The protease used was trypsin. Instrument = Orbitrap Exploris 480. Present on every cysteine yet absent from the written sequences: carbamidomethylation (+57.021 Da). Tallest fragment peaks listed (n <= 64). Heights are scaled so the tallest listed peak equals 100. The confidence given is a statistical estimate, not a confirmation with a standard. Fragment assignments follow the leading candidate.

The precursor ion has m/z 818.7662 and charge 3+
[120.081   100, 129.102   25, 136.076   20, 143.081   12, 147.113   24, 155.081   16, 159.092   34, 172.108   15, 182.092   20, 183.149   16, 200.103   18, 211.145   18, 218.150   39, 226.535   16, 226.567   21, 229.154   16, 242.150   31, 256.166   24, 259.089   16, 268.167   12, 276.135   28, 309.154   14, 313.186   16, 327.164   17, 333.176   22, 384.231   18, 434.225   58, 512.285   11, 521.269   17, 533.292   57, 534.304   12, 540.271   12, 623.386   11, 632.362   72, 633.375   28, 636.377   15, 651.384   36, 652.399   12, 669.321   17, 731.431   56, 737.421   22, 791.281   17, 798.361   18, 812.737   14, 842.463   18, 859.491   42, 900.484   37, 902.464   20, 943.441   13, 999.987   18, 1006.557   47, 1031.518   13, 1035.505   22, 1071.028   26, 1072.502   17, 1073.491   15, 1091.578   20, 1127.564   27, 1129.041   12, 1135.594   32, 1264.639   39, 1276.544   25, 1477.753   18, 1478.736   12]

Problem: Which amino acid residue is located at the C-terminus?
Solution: K, lysine.

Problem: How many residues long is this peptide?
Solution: It contains 24 residues.

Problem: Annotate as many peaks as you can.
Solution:
120.08  imm F
129.10  y1-18
143.08  b2
147.11  y1
155.08  internal-GP
183.15  internal-PL-28
211.15  internal-PL
218.15  y2
242.15  internal-LQ
256.17  b3
268.17  internal-GPL
276.14  internal-FQ
309.15  internal-PTQ-18
313.19  internal-ALQ
327.16  internal-PTQ
333.18  y3
434.23  y4
521.27  b6-17
533.29  y5
623.39  a7
632.36  y6
633.38  b7-18
651.38  b7
731.43  y7
842.46  y8-17
859.49  y8
902.46  y17^2
1006.56  y9
1091.58  b12
1135.59  y10
1264.64  y11
1477.75  y14

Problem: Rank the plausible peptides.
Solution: {"AALQGPLPTQGGVEEFQVVVTDAK": "99%"}

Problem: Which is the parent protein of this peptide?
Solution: Fervidolysin (fls, Q93LQ6), residues 463 to 486.